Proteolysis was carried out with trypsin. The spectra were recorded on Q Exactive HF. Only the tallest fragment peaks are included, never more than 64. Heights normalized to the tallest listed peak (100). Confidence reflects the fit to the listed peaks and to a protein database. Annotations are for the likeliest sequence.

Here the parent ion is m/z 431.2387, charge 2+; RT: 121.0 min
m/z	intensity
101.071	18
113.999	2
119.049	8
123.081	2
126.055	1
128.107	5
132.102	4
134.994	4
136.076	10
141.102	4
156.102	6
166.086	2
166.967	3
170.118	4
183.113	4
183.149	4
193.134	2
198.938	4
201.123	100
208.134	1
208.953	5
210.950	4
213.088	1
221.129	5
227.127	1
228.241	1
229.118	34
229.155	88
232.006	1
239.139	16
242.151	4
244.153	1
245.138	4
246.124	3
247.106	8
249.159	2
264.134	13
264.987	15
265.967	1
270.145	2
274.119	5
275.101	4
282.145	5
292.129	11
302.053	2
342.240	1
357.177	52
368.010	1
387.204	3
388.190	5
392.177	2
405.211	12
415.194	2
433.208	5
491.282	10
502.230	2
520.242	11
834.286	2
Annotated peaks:
- y1 +L, 132.102
- y2 +P, 229.155
- y3 +L, 342.240
- b2 +DI, 229.118
- b3 +Q, 357.177
- b4 +Y, 520.242
- b4-H2O, 502.230
- a2, 201.123
- int IQ, 242.151
- int QY-CO, 264.134
- int QY, 292.129
- int IQY, 405.211
- Imm-Q, 101.071
- Imm-Y, 136.076
Matches:
#1 DIQYLPL [95%]
Elemental formula: C41H64N8O12 | Monoisotopic mass: 860.4644 Da | Error: -1.8 ppm | Intensity explained: 68% | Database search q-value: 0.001 | Precursor neutral mass: 860.463 Da | Residues the ladder does not order: D1-I2